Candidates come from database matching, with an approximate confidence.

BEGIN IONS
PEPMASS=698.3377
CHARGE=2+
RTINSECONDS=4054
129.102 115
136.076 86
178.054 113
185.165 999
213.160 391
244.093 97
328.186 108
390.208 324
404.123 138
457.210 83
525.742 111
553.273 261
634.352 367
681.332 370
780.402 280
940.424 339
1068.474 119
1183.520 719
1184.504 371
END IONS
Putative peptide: IVDQC[Carbamidomethyl]VQYGTGR [high]
Elemental formula: C58H94N18O20S
Share of listed intensity explained: 81%
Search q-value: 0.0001
Protein match: Calcium-transporting ATPase (sca-1, G5EEK8)
Position in protein: 546-557
Species: Caenorhabditis elegans
Neutral mass: 1394.661 Da
Marked peaks: imm. Y 136.08; a2+ 185.17; b2+ 213.16; internal-DQ 244.09; b3+ 328.19; y4+ 390.21; internal-DQC[Carbamidomethyl] 404.12; y9-H2O++ 525.74; y5+ 553.27; y6+ 681.33; y7+ 780.40; y8+ 940.42; y9+ 1068.47; y10+ 1183.52

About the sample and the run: The sample comes from Caenorhabditis elegans. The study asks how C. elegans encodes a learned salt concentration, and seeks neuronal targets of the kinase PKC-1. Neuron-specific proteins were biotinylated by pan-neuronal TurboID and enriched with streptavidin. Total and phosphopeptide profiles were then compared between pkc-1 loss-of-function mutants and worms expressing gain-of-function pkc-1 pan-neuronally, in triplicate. Sample details: material: whole animals, neuronal proteins labelled by TurboID; genotype: pkc-1(nj3) loss of function; pan-neuronal TurboID; time: young adult; extract: streptavidin-enriched proteins, total peptides. The proteins underwent trypsin digestion. Mass spectrometer Q Exactive HF, fragmentation HCD.